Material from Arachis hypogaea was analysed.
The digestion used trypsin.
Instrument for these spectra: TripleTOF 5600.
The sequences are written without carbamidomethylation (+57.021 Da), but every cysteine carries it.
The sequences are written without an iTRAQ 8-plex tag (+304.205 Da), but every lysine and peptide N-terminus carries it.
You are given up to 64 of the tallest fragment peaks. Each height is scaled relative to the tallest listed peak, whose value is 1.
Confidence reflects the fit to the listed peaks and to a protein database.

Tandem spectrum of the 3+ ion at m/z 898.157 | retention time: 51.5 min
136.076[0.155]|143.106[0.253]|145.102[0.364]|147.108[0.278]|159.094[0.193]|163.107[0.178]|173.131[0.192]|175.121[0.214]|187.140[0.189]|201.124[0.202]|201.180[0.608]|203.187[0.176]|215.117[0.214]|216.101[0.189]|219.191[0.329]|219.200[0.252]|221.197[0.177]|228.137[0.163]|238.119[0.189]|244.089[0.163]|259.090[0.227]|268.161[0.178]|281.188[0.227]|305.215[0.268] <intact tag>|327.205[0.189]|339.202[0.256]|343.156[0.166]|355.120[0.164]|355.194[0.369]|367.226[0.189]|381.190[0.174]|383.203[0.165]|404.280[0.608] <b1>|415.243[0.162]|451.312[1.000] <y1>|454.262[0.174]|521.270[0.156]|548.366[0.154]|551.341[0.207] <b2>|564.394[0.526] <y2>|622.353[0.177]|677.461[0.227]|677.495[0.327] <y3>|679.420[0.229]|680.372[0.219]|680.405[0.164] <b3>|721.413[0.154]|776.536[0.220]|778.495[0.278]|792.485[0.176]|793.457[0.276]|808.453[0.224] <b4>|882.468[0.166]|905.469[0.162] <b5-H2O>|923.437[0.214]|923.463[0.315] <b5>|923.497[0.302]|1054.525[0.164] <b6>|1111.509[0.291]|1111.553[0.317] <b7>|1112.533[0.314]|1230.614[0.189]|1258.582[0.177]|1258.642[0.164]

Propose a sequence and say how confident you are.
VFEQDMGFLSSQNEVLLK (99%)

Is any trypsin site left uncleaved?
No.

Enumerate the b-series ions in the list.
b1, b2, b3, b4, b5, b6 and b7.

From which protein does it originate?
Rieske domain-containing protein (Ahy_B10g104637, A0A444X626), residues 372 to 389 (not unique: other genes encoding it, 1).

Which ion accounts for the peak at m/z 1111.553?
m/z 1111.553 is labelled b7, which refers to the first 7 residues (VFEQDMG), charge 1+.